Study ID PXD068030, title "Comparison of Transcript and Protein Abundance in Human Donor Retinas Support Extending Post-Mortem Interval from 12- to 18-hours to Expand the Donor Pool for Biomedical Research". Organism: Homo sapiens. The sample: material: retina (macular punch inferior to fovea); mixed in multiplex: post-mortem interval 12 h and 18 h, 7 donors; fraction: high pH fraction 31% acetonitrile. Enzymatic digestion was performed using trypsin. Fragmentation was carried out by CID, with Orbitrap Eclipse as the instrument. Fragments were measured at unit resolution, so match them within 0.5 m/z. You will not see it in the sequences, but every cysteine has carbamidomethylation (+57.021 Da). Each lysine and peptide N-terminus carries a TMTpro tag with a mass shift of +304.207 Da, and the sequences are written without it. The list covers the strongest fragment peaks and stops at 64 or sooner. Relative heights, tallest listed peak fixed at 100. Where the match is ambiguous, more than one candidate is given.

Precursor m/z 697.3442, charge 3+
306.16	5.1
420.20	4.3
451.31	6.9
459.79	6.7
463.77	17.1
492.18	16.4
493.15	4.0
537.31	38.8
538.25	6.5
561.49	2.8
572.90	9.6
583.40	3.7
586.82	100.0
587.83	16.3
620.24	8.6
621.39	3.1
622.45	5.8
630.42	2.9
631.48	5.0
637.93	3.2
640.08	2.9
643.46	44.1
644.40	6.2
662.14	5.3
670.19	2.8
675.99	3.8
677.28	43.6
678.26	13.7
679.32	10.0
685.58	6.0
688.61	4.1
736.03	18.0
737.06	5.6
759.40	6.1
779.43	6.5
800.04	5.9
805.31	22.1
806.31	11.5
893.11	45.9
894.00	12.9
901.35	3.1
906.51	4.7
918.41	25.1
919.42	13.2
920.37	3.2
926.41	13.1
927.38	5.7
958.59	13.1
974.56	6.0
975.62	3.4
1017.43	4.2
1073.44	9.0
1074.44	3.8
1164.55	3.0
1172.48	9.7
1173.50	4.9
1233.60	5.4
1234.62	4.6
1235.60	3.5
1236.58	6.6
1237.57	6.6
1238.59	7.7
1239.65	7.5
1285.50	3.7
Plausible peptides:
1. IDDMM(+15.99)FVLQGQWMR, moderate
2. IDDM(+15.99)MFVLQGQWMR, very weak
Source protein: Cytochrome b-c1 complex subunit 1, mitochondrial (UQCRC1, P31930) | Protein positions: 365-378 | Precursor neutral mass: 2089.011 Da
Identified fragments, assuming the first: 306.16 -> y2 +MR, 492.18 -> y3 +W, 620.24 -> y4 +Q, 677.28 -> y5 +G, 805.31 -> y6 +Q, 918.41 -> y7 +L, 459.79 -> y7++, 1017.43 -> y8 +V, 1164.55 -> y9 +F, 926.41 -> b5, 463.77 -> b5++, 1073.44 -> b6 +F, 537.31 -> b6++, 1172.48 -> b7 +V, 586.82 -> b7++, 1285.50 -> b8 +L, 643.46 -> b8++, 736.03 -> b10++ +QG, 800.04 -> b11++ +Q, 893.11 -> b12++ +W, 958.59 -> b13++ +M, 901.35 -> y7-NH3, 493.15 -> y3 isotope, 621.39 -> y4 isotope, 678.26 -> y5 isotope, 806.31 -> y6 isotope, 919.42 -> y7 isotope, 927.38 -> b5 isotope, 1074.44 -> b6 isotope, 1173.50 -> b7 isotope